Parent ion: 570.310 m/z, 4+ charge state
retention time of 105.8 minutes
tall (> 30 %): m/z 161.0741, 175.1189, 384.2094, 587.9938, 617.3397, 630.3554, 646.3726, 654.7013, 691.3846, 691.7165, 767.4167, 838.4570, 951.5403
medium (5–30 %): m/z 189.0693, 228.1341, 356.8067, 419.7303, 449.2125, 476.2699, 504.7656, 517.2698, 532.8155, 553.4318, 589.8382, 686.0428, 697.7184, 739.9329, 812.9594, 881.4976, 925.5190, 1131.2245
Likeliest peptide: GMQISHFSVLNLLAHLNVER (firm, 99%)
Modifications: none; Calculated monoisotopic mass: 2277.2052 Da; Explained intensity: 73%; Bond coverage: 13 of 19; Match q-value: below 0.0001; Protein match: Transcriptional regulator, MarR family (Pden_2588, A1B581); Neutral mass: 2277.211 Da
Annotated peaks:
- 161.0741: a2+
- 175.1189: y1+
- 189.0693: b2+
- 228.1341: internal-LN
- 384.2094: y6++
- 419.7303: y7++
- 476.2699: y8++
- 517.2698: y4+
- 532.8155: y9++
- 587.9938: b16+++
- 589.8382: y10++
- 630.3554: y5+
- 646.3726: y11++
- 654.7013: y17+++
- 767.4167: y6+
- 812.9594: y14++
- 838.4570: y7+
- 881.4976: y15++
- 951.5403: y8+

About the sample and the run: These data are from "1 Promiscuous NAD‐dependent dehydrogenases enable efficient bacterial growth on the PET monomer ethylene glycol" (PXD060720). Biological source: Paracoccus denitrificans SD1. Recorded for this sample: material: cells. Cleaved with trypsin. Acquisition: HCD on Orbitrap Exploris 480.